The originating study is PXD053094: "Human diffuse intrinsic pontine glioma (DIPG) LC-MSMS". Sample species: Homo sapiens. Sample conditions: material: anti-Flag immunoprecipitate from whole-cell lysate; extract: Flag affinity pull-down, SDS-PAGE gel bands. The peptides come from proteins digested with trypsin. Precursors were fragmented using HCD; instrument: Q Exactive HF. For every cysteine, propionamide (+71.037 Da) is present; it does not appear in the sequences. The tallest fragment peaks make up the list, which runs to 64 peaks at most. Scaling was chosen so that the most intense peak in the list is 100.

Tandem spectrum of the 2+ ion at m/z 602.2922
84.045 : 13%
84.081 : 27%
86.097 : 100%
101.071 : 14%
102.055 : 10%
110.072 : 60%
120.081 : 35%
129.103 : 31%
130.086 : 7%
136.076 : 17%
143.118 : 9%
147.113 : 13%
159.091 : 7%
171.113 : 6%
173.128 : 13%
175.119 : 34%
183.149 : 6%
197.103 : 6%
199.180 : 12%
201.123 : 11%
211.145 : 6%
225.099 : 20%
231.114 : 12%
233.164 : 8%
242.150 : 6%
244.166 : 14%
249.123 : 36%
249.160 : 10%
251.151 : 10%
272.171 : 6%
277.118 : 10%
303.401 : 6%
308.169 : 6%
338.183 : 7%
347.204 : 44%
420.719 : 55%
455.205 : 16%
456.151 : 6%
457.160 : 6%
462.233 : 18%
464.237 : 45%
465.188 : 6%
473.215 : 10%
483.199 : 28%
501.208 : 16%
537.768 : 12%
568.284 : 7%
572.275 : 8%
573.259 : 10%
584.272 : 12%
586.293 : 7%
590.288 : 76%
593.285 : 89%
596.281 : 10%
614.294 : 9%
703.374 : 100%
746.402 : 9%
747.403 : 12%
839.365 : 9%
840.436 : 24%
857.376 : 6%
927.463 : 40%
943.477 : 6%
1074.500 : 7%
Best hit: EFSHLQDATR (99%)
Formula: C51H78N16O18
Monoisotopic mass: 1202.5680 Da
Intensity explained: 75%
Backbone bonds with an ion: 8 of 9
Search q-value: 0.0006
Observed mass: 1202.570 Da
Specificity: one end was not made by the enzyme
Order not fixed by the main ion series: A8-T9
Peaks accounted for:
703.374 → y6
86.097 → Imm-L/I
593.285 → parent-18^2
590.288 → y5
110.072 → Imm-H
420.719 → y7^2
464.237 → y8^2
347.204 → y3
927.463 → y8
249.123 → a2
120.081 → Imm-F
175.119 → y1
483.199 → b4-18
840.436 → y7
225.099 → int SH
462.233 → y4
501.208 → b4
101.071 → Imm-Q
84.045 → Imm-E-18
537.768 → y9^2
596.281 → b5-18
473.215 → a4
102.055 → a1
251.151 → int HL
277.118 → b2
573.259 → y5-17
839.365 → b7-18
614.294 → b5
572.275 → y5-18
338.183 → int SHL
242.150 → int LQ
857.376 → b7
197.103 → int SH-28